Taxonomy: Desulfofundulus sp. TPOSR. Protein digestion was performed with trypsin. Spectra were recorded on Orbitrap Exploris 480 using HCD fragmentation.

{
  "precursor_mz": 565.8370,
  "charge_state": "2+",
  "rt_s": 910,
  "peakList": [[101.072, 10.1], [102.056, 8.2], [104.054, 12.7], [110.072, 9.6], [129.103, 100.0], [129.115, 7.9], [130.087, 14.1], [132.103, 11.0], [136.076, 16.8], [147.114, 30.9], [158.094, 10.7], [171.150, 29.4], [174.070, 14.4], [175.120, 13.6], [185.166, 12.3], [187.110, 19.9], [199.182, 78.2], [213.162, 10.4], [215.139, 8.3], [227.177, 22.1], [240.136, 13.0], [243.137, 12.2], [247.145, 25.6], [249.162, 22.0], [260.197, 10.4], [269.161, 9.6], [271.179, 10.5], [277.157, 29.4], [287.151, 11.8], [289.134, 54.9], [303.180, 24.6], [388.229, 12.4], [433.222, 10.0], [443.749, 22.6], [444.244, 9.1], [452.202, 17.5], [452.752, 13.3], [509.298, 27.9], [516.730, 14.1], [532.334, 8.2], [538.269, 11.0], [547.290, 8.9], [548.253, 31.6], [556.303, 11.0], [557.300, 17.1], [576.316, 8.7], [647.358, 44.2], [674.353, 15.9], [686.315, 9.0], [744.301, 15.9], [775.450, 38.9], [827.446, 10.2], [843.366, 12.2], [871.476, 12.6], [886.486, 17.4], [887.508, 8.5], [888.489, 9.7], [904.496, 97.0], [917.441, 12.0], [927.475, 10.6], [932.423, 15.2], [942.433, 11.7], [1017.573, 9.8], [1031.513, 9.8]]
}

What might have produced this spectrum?
* LIEKAQGMLK	99%

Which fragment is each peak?
129.103 y1-H2O, 904.496 y8, 199.182 a2, 647.358 y6, 775.450 y7, 147.114 y1, 509.298 y9^2, 443.749 y8-H2O^2, 227.177 b2, 886.486 y8-H2O, 130.087 y1-NH3, 452.752 y8^2, 104.054 imm(M), 871.476 b8, 388.229 y7^2, 260.197 y2, 101.072 imm(Q), 1017.573 y9, 444.244 y8-NH3^2, 576.316 y5, 102.056 imm(E)

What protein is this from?
Fructose-1,6-bisphosphate aldolase/phosphatase (fbp, A0A1M6EZI1, Desulfofundulus thermosubterraneus), residues 27 to 36.

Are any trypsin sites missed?
1, after K4.